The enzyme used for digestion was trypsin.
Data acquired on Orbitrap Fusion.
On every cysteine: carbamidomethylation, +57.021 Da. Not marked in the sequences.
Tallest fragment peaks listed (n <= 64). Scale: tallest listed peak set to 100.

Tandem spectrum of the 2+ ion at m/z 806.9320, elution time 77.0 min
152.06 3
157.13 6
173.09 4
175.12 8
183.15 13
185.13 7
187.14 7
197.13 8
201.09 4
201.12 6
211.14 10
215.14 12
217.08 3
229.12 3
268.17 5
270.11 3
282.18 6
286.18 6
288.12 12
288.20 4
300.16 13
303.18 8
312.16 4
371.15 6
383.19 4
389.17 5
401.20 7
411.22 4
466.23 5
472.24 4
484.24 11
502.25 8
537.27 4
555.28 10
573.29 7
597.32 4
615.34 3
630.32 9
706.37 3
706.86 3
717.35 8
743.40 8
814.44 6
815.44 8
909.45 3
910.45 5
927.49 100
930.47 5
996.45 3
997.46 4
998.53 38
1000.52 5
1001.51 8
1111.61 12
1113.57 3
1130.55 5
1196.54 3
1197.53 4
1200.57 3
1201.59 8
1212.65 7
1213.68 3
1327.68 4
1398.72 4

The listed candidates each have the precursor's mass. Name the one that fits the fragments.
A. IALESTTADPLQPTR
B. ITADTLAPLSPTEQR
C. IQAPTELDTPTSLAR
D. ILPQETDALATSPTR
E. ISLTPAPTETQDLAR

(B)
Count the b and y ions that match: 4 for A, 15 for B, 1 for C, 1 for D and 3 for E.

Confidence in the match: very high
Labelled peaks:
mz,ion
175.12,y1
303.18,y2
630.32,y5
717.35,y6
927.49,y8
998.53,y9
1111.61,y10
1212.65,y11
1327.68,y12
1398.72,y13
215.14,b2
286.18,b3
401.20,b4
502.25,b5
615.34,b6
197.13,b2-H2O
268.17,b3-H2O
383.19,b4-H2O
484.24,b5-H2O
597.32,b6-H2O
187.14,a2
157.13,int LA-CO
173.09,int TA
183.15,int PL-CO
185.13,int LA
201.12,int LS
211.14,int PL
217.08,int DT
270.11,int TAD-H2O
282.18,int LAP
288.12,int TAD
389.17,int TADT